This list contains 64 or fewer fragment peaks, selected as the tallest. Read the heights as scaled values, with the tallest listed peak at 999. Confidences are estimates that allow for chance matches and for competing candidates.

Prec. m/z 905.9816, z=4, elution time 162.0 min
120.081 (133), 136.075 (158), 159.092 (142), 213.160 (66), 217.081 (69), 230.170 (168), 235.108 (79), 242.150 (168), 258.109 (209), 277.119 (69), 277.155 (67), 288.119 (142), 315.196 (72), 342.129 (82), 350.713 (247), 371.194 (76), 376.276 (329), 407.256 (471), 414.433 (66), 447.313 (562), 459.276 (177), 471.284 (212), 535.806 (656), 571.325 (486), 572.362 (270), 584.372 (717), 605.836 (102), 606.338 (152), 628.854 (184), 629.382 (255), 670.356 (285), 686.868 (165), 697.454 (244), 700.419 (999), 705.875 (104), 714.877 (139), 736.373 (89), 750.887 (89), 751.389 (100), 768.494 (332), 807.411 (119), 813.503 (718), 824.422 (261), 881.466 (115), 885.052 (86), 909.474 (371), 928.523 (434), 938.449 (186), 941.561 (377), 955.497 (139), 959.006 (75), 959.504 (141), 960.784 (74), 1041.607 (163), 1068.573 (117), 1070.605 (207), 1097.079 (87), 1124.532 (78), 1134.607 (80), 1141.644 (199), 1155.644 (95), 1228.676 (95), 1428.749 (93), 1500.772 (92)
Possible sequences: {"(tmt)-SAAIGALQEASEAYLVGLFEDTNLC(cam)AIHAK(tmt)": "high, 99%"}
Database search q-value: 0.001
Measured neutral mass: 3619.897 Da
Cleavage: one end was not made by the enzyme
Stretches of unproven order: S1-A3, E12-A13, Y14-L15, G17-L18, E20-D21
Annotation: 376.276 [y1] | 447.313 [y2] | 584.372 [y3] | 697.454 [y4] | 768.494 [y5] | 928.523 [y6] | 1041.607 [y7] | 1155.644 [y8] | 628.854 [y9++] | 1500.772 [y11] | 750.887 [y11++] | 824.422 [y12++] | 909.474 [y14++] | 959.006 [y15++] | 1097.079 [y17++] | 459.276 [b3] | 572.362 [b4] | 629.382 [b5] | 700.419 [b6] | 813.503 [b7] | 941.561 [b8] | 1070.605 [b9] | 1141.644 [b10] | 1228.676 [b11] | 1428.749 [b13] | 213.160 [int(LV)] | 217.081 [int(SE)] | 235.108 [int(AY)] | 242.150 [int(LQ)] | 258.109 [int(QE)] | 277.119 [int(FE)] | 277.155 [int(YL)] | 288.119 [int(EAS)] | 371.194 [int(LQE)] | 120.081 [Imm-F] | 136.075 [Imm-Y] | 230.170 [tag ion] | 751.389 [y11++ isotope] | 959.504 [y15++ isotope]

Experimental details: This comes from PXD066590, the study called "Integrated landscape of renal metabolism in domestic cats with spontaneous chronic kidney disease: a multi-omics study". Species sampled: Felis catus. Sample details: material: kidney medulla. Digested with trypsin. Recorded on Orbitrap Fusion Lumos.